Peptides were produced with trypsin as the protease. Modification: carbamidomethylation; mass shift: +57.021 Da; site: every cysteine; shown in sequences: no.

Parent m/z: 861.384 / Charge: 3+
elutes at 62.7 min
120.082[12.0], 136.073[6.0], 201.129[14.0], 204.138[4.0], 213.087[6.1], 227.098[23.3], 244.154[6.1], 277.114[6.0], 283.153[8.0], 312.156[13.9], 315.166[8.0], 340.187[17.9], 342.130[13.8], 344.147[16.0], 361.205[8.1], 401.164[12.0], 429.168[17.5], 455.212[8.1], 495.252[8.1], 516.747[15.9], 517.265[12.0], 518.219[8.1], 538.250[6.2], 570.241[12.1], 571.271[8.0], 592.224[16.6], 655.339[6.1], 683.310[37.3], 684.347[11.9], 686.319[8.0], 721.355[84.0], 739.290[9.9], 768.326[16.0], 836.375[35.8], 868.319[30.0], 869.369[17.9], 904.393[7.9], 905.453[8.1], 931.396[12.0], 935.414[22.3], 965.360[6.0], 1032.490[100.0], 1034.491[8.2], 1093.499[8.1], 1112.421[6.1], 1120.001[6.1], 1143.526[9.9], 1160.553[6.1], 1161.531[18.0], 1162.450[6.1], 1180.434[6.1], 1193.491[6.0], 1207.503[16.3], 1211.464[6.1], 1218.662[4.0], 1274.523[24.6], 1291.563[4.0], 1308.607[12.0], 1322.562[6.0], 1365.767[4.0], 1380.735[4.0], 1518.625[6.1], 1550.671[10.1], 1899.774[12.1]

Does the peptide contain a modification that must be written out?
No modification to report.

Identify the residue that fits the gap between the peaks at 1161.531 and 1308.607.
Measured gap 147.076 versus residue mass 147.068: a match to phenylalanine (F).

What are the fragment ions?
- 120.08: imm(F)
- 136.07: imm(Y)
- 201.13: a2
- 204.14: y2
- 213.09: int(DP)
- 227.10: int(PE)
- 277.11: int(FE)
- 312.16: int(PVD)
- 315.17: y3-NH3
- 340.19: int(PEL)
- 342.13: int(DPE)
- 344.15: b3
- 455.21: int(LDPE)
- 495.25: y4
- 516.75: y9++
- 518.22: int(PEYQ)
- 538.25: int(PVDPE)
- 570.24: b5
- 592.22: int(PSDEY)
- 683.31: b6
- 721.36: y6
- 739.29: int(PSDEYF)
- 836.38: y7
- 935.41: y8
- 1032.49: y9
- 1093.50: b10-H2O
- 1120.00: y19++
- 1143.53: y10-H2O
- 1161.53: y10
- 1274.52: b11
- 1291.56: y11-NH3
- 1308.61: y11
- 1550.67: b13
- 1899.77: y16

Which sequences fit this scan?
DLDPELPSDEYFEPVDPEYQGK
Confidence: high, 99%
Other contenders: none found

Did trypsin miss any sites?
No missed cleavages.

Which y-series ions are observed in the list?
y2, y4, y6, y7, y8, y9, y10, y11, y16 and y19.

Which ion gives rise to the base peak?
m/z 1032.490 = y9; the last 9 residues (PVDPEYQGK), charge 1+.